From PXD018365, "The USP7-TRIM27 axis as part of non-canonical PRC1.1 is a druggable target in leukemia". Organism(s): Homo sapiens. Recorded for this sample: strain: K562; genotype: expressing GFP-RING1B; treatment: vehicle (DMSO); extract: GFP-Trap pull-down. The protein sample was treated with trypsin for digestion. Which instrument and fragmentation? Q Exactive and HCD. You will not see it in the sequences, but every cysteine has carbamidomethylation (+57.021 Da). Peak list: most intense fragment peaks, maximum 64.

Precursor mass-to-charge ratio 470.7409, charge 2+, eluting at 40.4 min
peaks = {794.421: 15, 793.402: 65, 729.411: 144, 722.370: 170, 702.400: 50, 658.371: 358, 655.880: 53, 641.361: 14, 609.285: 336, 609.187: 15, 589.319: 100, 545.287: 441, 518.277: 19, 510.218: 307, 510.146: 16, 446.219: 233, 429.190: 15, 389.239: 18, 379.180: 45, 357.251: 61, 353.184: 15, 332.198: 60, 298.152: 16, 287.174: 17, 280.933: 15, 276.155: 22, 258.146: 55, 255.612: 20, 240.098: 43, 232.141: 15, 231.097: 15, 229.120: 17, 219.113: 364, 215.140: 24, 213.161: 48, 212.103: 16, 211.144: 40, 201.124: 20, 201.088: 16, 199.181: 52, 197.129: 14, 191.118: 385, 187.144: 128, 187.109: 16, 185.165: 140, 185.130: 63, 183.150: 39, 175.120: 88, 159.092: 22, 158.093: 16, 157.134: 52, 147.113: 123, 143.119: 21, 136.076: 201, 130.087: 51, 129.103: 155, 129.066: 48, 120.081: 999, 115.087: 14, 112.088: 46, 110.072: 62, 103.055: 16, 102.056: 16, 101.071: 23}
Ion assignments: [(112.088, "imm. R-NH3"), (120.081, "imm. F"), (157.134, "internal-AI-CO"), (158.093, "y1-NH3"), (175.120, "y1"), (185.130, "internal-AI"), (185.165, "internal-IV-CO"), (191.118, "a2"), (213.161, "internal-IV"), (219.113, "b2"), (232.141, "y2"), (255.612, "y4^2"), (332.198, "b3"), (379.180, "y3"), (446.219, "y4-CH4SO"), (510.218, "y4"), (545.287, "y5-CH4SO"), (609.285, "y5"), (658.371, "y6-CH4SO"), (722.370, "y6"), (729.411, "y7-CH4SO"), (793.402, "y7")]
Match: FAIVMM(+15.99)GR [0.90]; FAIVM(+15.99)MGR [0.05]
Elemental formula: C41H69N11O10S2
Precursor error: +0.2 ppm
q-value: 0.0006
Protein match: Ubiquitin carboxyl-terminal hydrolase 7 (USP7, Q93009)
Protein's organism: Homo sapiens
Measured neutral mass: 939.467 Da
Order not fixed by the main ion series: none